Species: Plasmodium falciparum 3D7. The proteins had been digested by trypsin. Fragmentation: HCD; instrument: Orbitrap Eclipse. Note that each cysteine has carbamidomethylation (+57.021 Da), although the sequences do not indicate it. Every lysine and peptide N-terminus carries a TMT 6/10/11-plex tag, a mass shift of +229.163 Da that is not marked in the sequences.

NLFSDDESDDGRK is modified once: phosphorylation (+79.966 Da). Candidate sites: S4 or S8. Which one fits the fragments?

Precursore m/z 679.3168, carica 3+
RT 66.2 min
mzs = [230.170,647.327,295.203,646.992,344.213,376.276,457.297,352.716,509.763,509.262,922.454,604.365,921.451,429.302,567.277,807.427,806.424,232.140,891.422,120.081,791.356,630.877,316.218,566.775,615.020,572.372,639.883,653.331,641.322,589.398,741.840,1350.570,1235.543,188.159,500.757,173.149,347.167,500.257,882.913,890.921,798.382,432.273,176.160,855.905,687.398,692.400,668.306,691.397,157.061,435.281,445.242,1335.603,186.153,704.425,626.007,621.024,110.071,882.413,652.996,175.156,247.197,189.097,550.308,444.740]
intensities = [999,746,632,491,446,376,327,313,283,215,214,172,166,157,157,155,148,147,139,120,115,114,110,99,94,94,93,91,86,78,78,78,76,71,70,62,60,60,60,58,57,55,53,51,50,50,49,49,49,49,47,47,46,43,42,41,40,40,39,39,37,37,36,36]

site: S8 | peptide: NLFSDDES[+79.9663]DDGRK. The observation of b4 at 691.397, b5 at 806.424 and b6 at 921.451 is consistent with S8 and inconsistent with S4.

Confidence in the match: very high
Fragment ions: imm F = 120.08, tag ion = 230.17, y3(2+) = 295.20, a1 = 316.22, b1 = 344.21, y4(2+) = 352.72, y1 = 376.28, a2 = 429.30, y6-98(2+) = 444.74, b2 = 457.30, y7-98(2+) = 509.26, y8-98(2+) = 566.78, y3-17 = 572.37, y3 = 589.40, b3 = 604.37, y4-17 = 687.40, b4 = 691.40, y4 = 704.43, b5 = 806.42, b5 iso1 = 807.43, b6 = 921.45